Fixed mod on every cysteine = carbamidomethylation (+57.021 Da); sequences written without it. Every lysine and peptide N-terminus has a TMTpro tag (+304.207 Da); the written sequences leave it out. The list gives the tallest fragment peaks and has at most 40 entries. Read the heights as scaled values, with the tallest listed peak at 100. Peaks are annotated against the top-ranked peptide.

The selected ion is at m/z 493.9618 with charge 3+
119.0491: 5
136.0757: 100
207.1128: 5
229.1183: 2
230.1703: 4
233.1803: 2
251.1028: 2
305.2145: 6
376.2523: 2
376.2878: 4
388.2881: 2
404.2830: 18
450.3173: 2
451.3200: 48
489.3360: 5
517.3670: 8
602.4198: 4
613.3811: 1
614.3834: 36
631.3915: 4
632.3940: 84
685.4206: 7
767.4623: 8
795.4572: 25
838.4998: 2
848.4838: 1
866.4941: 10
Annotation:
  451.3200 y1
  614.3834 y2
  685.4206 y3
  848.4838 y4
  404.2830 b1
  517.3670 b2
  632.3940 b3
  795.4572 b4
  866.4941 b5
  376.2878 a1
  767.4623 a4
  838.4998 a5
  229.1183 int(LD)
  136.0757 Y immonium
  305.2145 tag ion
Sequence: VLDYAYK [99%]
Precursor error: +0.4 ppm
Share of listed intensity explained: 91%
Bond coverage: 6 of 6
Residues whose order the peaks leave open: none

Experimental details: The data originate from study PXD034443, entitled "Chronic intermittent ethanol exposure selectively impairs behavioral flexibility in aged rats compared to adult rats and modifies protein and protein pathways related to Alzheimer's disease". This one is from Rattus norvegicus. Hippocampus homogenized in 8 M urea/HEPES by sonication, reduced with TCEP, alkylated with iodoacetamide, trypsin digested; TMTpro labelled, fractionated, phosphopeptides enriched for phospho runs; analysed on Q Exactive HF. Proteins were subjected to digestion with trypsin. Measured on Q Exactive HF.